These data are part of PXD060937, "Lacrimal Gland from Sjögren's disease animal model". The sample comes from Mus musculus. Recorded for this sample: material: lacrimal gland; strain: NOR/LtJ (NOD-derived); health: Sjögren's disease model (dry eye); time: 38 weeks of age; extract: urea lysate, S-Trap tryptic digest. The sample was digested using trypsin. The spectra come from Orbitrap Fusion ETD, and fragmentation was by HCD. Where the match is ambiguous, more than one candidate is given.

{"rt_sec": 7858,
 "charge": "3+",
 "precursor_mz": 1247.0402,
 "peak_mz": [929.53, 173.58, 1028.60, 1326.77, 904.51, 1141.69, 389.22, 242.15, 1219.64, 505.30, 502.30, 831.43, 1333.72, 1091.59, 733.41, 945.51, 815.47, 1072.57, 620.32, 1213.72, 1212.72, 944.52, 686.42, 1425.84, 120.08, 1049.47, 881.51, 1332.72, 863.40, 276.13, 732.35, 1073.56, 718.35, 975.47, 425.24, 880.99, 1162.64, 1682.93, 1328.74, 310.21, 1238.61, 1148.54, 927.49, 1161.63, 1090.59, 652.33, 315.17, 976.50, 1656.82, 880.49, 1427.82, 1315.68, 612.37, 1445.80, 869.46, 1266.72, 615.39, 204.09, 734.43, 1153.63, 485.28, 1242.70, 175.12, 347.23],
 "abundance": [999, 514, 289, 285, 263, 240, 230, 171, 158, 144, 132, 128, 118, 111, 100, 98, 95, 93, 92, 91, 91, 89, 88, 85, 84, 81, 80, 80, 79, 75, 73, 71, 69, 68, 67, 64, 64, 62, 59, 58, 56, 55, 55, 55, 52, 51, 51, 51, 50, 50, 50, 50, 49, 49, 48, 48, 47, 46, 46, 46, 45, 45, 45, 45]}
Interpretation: LQFILAEEQFILSQVALLEQVNALVPVLDSASIK (confident)
Modified residues: none
Molecular formula: C173H284N40O51
Mass error: +3.4 ppm
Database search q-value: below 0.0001
Protein match: Dynactin subunit 3 (Dctn3, Q9Z0Y1)
Position in protein: 84-117
Organism: Mus musculus
Observed mass: 3738.099 Da
What each peak is: 347.23 y3 | 505.30 y5 | 620.32 y6 | 733.41 y7 | 929.53 y9 | 1028.60 y10 | 1141.69 y11 | 1212.72 y12 | 1326.77 y13 | 1425.84 y14 | 1682.93 y16 | 242.15 b2 | 389.22 b3 | 502.30 b4 | 615.39 b5 | 686.42 b6 | 815.47 b7 | 944.52 b8 | 1072.57 b9 | 1219.64 b10 | 1332.72 b11 | 1445.80 b12 | 485.28 b4-NH3 | 927.49 b8-NH3 | 1315.68 b11-NH3 | 1427.82 b12-H2O | 276.13 int. QF | 310.21 int. LVP | 315.17 int. SQV | 425.24 int. PVLD | 120.08 imm. F | 945.51 b8 isotope | 1213.72 y12 isotope | 1333.72 b11 isotope